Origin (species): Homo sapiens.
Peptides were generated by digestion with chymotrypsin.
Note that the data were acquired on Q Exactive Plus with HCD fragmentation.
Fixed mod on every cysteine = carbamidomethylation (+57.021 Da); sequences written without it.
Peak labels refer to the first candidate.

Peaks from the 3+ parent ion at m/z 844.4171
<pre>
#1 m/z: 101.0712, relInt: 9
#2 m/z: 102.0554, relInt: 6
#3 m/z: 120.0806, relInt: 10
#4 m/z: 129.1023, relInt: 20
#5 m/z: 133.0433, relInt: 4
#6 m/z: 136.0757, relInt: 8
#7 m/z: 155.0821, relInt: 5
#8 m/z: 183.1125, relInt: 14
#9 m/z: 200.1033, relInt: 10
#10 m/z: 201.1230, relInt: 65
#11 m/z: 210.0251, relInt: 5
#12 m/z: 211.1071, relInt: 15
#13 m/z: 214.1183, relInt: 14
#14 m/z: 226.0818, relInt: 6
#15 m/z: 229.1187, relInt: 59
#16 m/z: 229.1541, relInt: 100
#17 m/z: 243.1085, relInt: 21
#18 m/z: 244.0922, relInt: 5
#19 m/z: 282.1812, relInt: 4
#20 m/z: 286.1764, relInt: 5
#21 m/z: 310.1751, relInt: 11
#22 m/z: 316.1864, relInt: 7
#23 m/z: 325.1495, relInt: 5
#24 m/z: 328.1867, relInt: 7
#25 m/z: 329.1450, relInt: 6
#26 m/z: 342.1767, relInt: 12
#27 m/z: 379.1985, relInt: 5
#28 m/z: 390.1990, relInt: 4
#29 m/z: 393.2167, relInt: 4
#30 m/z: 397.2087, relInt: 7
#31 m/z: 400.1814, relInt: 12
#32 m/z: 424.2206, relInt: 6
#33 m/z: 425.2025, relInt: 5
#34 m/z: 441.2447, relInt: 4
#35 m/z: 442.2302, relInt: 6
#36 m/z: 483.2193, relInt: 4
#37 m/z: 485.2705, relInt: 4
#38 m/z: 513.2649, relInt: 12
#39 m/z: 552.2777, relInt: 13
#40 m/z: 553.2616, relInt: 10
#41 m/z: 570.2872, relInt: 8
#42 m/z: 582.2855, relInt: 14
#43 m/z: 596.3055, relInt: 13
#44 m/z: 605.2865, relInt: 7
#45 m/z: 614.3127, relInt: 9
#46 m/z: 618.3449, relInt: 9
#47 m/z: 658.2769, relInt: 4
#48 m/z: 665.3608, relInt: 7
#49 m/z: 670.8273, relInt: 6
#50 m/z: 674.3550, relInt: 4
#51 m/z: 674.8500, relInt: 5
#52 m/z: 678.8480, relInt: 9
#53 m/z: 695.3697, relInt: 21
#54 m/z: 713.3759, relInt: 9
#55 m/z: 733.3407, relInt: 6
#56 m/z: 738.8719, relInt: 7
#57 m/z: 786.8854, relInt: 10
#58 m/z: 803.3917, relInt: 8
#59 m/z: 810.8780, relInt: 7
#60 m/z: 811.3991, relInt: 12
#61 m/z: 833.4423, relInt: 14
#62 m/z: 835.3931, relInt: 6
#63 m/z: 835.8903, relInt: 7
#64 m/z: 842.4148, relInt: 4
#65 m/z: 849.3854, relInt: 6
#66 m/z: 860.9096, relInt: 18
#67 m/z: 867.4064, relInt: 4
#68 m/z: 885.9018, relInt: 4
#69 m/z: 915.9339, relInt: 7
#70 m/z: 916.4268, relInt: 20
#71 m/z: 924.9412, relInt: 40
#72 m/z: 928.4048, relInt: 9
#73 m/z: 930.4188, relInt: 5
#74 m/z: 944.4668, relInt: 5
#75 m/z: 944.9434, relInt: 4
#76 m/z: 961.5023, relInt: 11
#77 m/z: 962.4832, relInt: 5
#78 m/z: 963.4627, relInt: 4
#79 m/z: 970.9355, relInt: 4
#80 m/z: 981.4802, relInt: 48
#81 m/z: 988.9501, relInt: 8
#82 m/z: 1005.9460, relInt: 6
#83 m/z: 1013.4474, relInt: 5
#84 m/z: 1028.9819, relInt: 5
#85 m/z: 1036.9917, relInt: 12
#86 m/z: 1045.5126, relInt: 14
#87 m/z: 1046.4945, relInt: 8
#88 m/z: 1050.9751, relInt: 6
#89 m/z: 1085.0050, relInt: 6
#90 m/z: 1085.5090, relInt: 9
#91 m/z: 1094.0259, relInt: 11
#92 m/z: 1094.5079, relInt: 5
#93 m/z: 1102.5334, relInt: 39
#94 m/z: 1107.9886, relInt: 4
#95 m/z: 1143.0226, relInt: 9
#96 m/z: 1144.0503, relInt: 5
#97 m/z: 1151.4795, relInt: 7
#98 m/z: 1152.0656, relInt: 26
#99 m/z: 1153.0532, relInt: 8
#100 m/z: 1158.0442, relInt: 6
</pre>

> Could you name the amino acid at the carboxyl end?
Leucine or isoleucine, i.e. L/I.

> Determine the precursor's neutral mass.
The expression (m/z − 1.00728) × 3 evaluates to 2530.229 Da.

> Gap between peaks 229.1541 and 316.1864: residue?
The step is 87.0323; serine (S) has residue mass 87.0320 and matches it.

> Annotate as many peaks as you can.
229.1541 is y2 +PL, 316.1864 is y3 +S, 618.3449 is y6 +KSS, 833.4423 is y8 +SQ, 961.5023 is y9 +Q, 596.3055 is y11 2+ +MV, 674.3550 is y12 2+ +R, 738.8719 is y13 2+ +E, 803.3917 is y14 2+ +E, 860.9096 is y15 2+ +D, 924.9412 is y16 2+ +Q, 981.4802 is y17 2+ +I, 1045.5126 is y18 2+ +Q, 1102.5334 is y19 2+ +N, 229.1187 is b2 +EV, 328.1867 is b3 +V, 442.2302 is b4 +N, 570.2872 is b5 +Q, 670.8273 is b11 2+, 944.4668 is y9-NH3, 915.9339 is y16-H2O 2+, 916.4268 is y16-NH3 2+, 1036.9917 is y18-NH3 2+, 1094.0259 is y19-NH3 2+, 211.1071 is b2-H2O, 310.1751 is b3-H2O, 424.2206 is b4-H2O, 425.2025 is b4-NH3, 552.2777 is b5-H2O, 553.2616 is b5-NH3, 665.3608 is b6-H2O, 102.0554 is a1, 201.1230 is a2, 214.1183 is internal-VN, 243.1085 is internal-NQ, 244.0922 is internal-QD, 342.1767 is internal-VNQ, 390.1990 is internal-KSSS, 441.2447 is internal-VVNQ, 101.0712 is Q immonium

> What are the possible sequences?
EVVNQIQDEERMVQSQKSSSPL
How sure: near certain, 99%

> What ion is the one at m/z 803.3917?
At m/z 803.3917: y14 2+, corresponding to the last 14 residues (EERMVQSQKSSSPL), charge 2+.